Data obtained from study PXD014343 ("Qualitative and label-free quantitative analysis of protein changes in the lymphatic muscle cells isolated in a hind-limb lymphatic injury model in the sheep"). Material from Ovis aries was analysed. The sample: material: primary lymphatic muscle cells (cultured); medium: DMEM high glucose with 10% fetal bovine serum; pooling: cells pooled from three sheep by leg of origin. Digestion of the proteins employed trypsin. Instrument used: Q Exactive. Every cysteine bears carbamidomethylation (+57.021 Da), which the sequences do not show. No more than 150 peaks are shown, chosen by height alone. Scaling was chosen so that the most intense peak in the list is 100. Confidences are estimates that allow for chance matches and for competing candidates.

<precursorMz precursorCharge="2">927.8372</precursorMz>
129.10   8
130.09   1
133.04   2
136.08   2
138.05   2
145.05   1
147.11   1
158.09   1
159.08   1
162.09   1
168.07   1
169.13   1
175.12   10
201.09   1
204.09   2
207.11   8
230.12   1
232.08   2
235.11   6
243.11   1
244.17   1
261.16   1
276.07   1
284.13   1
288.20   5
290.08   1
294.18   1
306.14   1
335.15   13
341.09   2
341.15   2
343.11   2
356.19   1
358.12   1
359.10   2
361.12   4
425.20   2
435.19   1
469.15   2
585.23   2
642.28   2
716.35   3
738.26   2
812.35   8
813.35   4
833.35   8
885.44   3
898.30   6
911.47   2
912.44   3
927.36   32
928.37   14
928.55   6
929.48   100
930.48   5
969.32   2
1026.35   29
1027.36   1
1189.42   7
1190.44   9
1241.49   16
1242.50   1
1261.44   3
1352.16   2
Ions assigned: 1026.35 [y(8)] | 335.15 [y(2)] | 175.12 [y(1)] | 1190.44 [y(9) isotope] | 207.11 [a(2)] | 1189.42 [y(9)] | 898.30 [y(6)] | 235.11 [b(2)] | 361.12 [AEC internal] | 738.26 [y(5)] | 343.11 [AEC-H2O internal] | 969.32 [y(7)] | 136.08 [Y immonium] | 133.04 [C(cam) immonium] | 435.19 [b(4)] | 306.14 [b(3)] | 158.09 [y(1)-NH3] | 1027.36 [y(8) isotope]
Top candidate: SFAECAYGACCQDCR
Estimated probability: 0.99
PTMs: only the fixed ones
Formula: C72H107N23O27S4
Bond coverage: 10 of 14
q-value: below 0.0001
Neutral mass: 1853.660 Da
Order not fixed by the main ion series: S1-F2, C5-A6, C11-D13